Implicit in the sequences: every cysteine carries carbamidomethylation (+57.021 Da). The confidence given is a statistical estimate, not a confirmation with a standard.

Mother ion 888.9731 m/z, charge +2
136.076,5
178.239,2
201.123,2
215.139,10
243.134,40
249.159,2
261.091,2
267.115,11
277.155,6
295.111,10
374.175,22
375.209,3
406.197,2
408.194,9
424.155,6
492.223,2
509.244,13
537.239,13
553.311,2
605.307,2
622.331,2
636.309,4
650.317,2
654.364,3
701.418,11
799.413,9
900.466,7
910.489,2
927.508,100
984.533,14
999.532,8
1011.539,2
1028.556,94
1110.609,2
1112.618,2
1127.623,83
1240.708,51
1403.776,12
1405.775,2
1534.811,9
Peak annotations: y_3 +PMK (375.209); y_6 +GLR (701.418); y_8 +PE (927.508); y_9 +T (1028.556); y_10 +V (1127.623); y_11 +L (1240.708); y_12 +Y (1403.776); y_13 +M (1534.811); b_2 +LE (243.134); b_3 +M (374.175); b_4 +Y (537.239); b_5 +L (650.317); y_8-NH3 (910.489); y_9-NH3 (1011.539); a_2 (215.139); a_4 (509.244); a_5 (622.331); internal VT (201.123); internal YL-CO (249.159); internal EM (261.091); internal MY-CO (267.115); internal YL (277.155); internal MY (295.111); internal MYL (408.194); internal EMY (424.155); internal PEGLR (553.311); Imm-Y (136.076)
Putative peptide: LEMYLVTPEGLRPMK
Confidence: 99%
Next best: nothing close
Formula: C80H133N19O22S2 | Mass error: +0.1 ppm | Share of listed intensity explained: 90% | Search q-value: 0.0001 | Order not shown by the fragments: L1-E2, P8-E9, G10-R12, P13-K15

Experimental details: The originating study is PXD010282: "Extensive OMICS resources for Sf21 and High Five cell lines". Species in the dataset: Spodoptera frugiperda and Trichoplusia ni. Experimental condition: strain: High Five; material: cells; extract: tryptic peptides, high pH reversed-phase prefractionated; method: MaxQuant Andromeda peak list, HCD FTMS. Protease used: trypsin. The peak lists were processed by MaxQuant, which moves fragments of known charge to their 1+ m/z.